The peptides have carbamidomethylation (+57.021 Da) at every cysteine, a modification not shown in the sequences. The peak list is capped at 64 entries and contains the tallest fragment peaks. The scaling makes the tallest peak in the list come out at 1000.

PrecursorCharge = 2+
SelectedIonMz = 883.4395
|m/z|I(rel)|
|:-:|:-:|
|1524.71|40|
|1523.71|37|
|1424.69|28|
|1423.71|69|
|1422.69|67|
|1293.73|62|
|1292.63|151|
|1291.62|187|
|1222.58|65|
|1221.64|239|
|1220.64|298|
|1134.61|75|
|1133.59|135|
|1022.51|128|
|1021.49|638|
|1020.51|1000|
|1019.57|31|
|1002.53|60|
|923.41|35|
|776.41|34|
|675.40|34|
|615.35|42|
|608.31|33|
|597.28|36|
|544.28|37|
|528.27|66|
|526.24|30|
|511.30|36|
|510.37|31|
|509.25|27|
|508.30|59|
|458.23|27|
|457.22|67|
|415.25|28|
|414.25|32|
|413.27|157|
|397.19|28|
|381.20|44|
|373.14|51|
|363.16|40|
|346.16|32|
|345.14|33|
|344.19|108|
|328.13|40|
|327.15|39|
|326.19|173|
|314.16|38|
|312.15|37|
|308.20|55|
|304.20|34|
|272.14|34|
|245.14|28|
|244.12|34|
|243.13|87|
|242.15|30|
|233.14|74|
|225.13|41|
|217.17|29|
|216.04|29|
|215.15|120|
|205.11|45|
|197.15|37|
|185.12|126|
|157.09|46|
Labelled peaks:
y1 185.12
y2 314.16
y3 413.27
y5 675.40
y6 776.41
y7 923.41
y8 1020.51
y9 1133.59
y10 1220.64
y11 1291.62
y12 1422.69
y13 1523.71
b2 243.13
b3 344.19
y8-H2O 1002.53
b2-H2O 225.13
b3-H2O 326.19
b4-H2O 457.22
b6-H2O 615.35
a2 215.15
y3 M+1 414.25
y8 M+1 1021.49
y9 M+1 1134.61
y10 M+1 1221.64
y11 M+1 1292.63
y12 M+1 1423.71
y13 M+1 1524.71
Assignment: ELTMASLPFTFDVER(+10.01) - firm, 99%
Elemental formula: C73[13C]6H122N14[15N]4O25S; Taxon: Homo sapiens; Precursor neutral mass: 1764.864 Da; Stretches of unproven order: E1-L2, F11-D12

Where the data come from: The sample analysed here came from Homo sapiens. Spectrometer: Orbitrap Fusion. Fragments were measured at unit resolution, so match them within 0.5 m/z.